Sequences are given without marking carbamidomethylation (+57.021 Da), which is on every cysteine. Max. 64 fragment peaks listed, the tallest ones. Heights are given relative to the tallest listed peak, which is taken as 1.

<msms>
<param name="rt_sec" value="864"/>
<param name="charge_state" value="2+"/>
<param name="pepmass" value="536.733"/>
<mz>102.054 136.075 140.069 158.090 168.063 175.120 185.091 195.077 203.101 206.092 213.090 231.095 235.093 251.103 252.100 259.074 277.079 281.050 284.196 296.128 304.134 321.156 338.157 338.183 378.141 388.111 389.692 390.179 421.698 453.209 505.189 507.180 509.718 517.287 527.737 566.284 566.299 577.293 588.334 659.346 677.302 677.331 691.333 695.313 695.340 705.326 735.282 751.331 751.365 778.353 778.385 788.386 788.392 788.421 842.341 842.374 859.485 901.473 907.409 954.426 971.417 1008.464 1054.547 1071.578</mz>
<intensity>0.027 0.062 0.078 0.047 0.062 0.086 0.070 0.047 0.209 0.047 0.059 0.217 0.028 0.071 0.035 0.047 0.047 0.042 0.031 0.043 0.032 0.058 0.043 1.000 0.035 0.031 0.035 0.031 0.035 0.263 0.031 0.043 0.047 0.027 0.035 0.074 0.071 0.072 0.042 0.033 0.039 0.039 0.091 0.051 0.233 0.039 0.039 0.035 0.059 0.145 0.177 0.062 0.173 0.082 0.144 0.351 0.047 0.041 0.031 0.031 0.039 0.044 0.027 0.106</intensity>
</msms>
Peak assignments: 175.120: y1, 338.183: y2, 453.209: y3, 566.299: y4, 695.340: y5, 842.374: y6, 971.417: y7, 231.095: b2, 507.180: b4, 735.282: b6, 158.090: y1-NH3, 321.156: y2-NH3, 677.331: y5-H2O, 213.090: b2-H2O, 203.101: a2, 527.737: p-H2O²⁺, 102.054: imm. E, 136.075: imm. Y
Candidate peptides:
1. TEM[Oxidation]ELDYR, confident, 99%
Observed mass: 1071.451 Da

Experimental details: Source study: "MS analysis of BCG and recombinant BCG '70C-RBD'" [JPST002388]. Enzyme used for proteolysis: trypsin. The spectra were recorded on TripleTOF 5600.